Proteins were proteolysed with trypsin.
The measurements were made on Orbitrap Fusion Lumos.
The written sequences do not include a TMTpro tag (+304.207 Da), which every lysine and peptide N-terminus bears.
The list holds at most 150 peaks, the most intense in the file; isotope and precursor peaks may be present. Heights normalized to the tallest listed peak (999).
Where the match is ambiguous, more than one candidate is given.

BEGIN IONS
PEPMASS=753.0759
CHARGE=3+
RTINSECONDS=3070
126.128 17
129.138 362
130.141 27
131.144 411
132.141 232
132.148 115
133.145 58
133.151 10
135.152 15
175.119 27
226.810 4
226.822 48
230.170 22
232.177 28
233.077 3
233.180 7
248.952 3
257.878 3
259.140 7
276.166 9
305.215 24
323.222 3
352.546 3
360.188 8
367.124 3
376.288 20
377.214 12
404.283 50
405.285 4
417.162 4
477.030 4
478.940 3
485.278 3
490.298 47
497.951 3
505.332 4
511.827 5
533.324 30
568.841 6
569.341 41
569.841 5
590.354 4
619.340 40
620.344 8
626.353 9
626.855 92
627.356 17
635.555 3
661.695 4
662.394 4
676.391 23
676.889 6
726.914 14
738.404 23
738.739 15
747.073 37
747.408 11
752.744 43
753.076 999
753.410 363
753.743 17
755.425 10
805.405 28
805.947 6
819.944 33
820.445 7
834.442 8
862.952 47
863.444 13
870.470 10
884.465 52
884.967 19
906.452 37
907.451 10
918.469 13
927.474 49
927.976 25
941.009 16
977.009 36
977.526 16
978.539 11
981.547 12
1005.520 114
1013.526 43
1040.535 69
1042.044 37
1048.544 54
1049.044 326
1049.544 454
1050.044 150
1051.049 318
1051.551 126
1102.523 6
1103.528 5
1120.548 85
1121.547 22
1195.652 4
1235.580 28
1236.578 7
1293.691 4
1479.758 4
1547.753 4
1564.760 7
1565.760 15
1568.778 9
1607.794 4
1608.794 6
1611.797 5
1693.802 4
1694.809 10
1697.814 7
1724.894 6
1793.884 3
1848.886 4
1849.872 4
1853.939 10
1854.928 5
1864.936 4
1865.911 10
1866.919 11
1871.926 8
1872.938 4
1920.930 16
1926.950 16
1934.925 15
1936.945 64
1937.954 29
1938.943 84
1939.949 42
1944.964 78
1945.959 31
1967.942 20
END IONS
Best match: VEGKDDVTGEELTTR - 0.99
Modified residues: only the fixed ones
Chemical formula: C83[13C]14H163N21[15N]4O35
Mass error: -1.6 ppm
Explained intensity: 61%
Precursor neutral mass: 2256.206 Da
Order not shown by the fragments: none
Labelled peaks:
175.119 → y1+
276.166 → y2+
377.214 → y3+
490.298 → y4+
619.340 → y5+
805.405 → y7+
906.452 → y8+
1005.520 → y9+
1120.548 → y10+
1235.580 → y11+
834.442 → y12++
1724.894 → y13+
862.952 → y13++
1853.939 → y14+
927.474 → y14++
404.283 → b1+
533.324 → b2+
511.827 → b4++
569.341 → b5++
626.855 → b6++
676.391 → b7++
726.914 → b8++
755.425 → b9++
819.944 → b10++
884.465 → b11++
941.009 → b12++
259.140 → y2-NH3+
360.188 → y3-NH3+
918.469 → y14-H2O++
376.288 → a1+
505.332 → a2+
747.073 → p-H2O+++
753.076 → p+++
417.162 → int(TGEE)
305.215 → intact tag
126.128 → reporter ion
129.138 → reporter ion
130.141 → reporter ion
131.144 → reporter ion
132.141 → reporter ion
132.148 → reporter ion
133.145 → reporter ion
133.151 → reporter ion
135.152 → reporter ion
405.285 → b1+ isotope
569.841 → b5++ isotope
620.344 → y5+ isotope
627.356 → b6++ isotope
676.889 → b7++ isotope
747.408 → p-H2O+++ isotope
753.410 → p+++ isotope
753.743 → p+++ 2nd isotope
820.445 → b10++ isotope
884.967 → b11++ isotope
907.451 → y8+ isotope
927.976 → y14++ isotope
1121.547 → y10+ isotope
1236.578 → y11+ isotope
1854.928 → y14+ isotope